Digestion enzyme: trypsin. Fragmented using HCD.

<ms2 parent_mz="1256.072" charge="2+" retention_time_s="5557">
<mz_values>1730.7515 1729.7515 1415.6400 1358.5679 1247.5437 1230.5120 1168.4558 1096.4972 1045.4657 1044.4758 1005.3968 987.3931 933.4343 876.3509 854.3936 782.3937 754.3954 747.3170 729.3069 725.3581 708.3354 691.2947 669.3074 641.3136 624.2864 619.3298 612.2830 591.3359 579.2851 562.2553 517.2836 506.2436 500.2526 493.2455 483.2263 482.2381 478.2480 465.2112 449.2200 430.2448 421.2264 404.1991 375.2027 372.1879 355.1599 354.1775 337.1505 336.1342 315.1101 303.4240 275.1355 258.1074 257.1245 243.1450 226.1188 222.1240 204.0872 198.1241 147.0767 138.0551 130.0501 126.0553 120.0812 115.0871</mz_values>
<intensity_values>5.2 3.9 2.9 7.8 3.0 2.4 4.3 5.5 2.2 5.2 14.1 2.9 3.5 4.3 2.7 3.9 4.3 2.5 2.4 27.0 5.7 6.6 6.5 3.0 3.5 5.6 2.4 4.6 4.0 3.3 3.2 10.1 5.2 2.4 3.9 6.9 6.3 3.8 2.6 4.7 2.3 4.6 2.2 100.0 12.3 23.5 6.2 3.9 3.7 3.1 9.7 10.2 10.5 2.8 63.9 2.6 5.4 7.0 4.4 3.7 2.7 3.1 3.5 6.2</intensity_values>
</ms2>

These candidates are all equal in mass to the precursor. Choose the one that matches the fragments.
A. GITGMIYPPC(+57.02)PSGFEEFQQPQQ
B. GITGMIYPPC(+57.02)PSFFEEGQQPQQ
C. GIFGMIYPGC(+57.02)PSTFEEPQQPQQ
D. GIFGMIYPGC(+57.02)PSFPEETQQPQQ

The answer is GIFGMIYPGC(+57.02)PSTFEEPQQPQQ, option C. b and y ions matched in the spectrum: 4 for A, 4 for B, 13 for C and 11 for D.

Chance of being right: 99%
Fragment assignments:
- imm F, 120.0812
- y1-NH3, 130.0501
- y1, 147.0767
- internal PQ-CO, 198.1241
- internal PQ, 226.1188
- y2-H2O, 257.1245
- y2-NH3, 258.1074
- y2, 275.1355
- internal PGC(+57.02), 315.1101
- y3-H2O, 354.1775
- y3-NH3, 355.1599
- y3, 372.1879
- b4, 375.2027
- internal IFGM, 449.2200
- a5, 478.2480
- y4-H2O, 482.2381
- y4, 500.2526
- b5, 506.2436
- internal PSTFE, 562.2553
- internal PQQPQ, 579.2851
- a6, 591.3359
- b6, 619.3298
- internal PSTFEE, 691.2947
- y6-NH3, 708.3354
- y6, 725.3581
- a7, 754.3954
- b7, 782.3937
- y7, 854.3936
- b10, 1096.4972
- y12, 1415.6400
- y15, 1729.7515
- y15 M+1, 1730.7515